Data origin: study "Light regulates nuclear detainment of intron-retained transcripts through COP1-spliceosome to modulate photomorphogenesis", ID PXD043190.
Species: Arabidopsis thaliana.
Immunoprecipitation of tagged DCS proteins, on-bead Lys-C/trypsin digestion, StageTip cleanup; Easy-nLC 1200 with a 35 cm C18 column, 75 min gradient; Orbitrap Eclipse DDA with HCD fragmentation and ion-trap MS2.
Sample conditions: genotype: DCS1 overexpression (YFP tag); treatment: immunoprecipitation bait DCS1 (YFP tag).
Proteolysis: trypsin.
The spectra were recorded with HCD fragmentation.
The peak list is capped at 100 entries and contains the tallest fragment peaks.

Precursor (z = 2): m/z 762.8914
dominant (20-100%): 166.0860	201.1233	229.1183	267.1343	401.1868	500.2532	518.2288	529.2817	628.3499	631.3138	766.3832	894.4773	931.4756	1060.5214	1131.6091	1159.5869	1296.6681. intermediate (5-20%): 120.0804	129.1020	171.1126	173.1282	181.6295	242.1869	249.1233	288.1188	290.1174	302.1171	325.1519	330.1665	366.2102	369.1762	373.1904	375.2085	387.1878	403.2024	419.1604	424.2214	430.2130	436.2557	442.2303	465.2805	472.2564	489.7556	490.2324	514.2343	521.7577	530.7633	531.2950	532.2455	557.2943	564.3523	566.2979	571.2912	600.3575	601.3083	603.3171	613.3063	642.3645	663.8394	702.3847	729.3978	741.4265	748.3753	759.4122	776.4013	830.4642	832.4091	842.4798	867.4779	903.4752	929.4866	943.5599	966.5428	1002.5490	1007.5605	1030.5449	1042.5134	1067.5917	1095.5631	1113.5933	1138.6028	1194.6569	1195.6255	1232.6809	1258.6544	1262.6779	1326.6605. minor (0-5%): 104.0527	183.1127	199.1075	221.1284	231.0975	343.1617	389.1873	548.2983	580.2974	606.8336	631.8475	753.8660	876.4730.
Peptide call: VETGMIKPGM[+15.9949]VVTF
Match confidence: tentative, 50%
Lower-ranked matches: VETGMIKP[+15.9949]GMVVTF (tentative, 50%)
Neutral mass: 1523.768 Da
Peak identities under the best match: 104.0527 immonium M, 120.0804 immonium F, 166.0860 y1, 201.1233 a2, 229.1183 b2, 231.0975 internal ET, 242.1869 internal IK, 249.1233 y2-H2O, 267.1343 y2, 288.1188 internal ETG, 290.1174 internal TGM, 302.1171 internal PGM[+15.9949], 330.1665 b3, 369.1762 b4-H2O, 387.1878 b4, 401.1868 internal PGM[+15.9949]V, 403.2024 internal TGMI, 419.1604 internal ETGM, 430.2130 internal KPGM[+15.9949], 490.2324 a5, 500.2532 internal PGM[+15.9949]VV, 518.2288 b5, 521.7577 b10-H2O++, 530.7633 b10++, 571.2912 b11-H2O++, 580.2974 b11++, 603.3171 a6, 613.3063 b6-H2O, 631.3138 b6, 702.3847 y7-CH4SO, 748.3753 y7-H2O, 759.4122 b7, 766.3832 y7, 876.4730 y8-H2O, 894.4773 y8, 943.5599 y9-CH4SO, 1007.5605 y9, 1042.5134 b10-H2O, 1060.5214 b10, 1138.6028 y10, 1159.5869 b11, 1194.6569 b12-CH4SO, 1195.6255 y11, 1232.6809 y12-CH4SO, 1258.6544 b12, 1296.6681 y12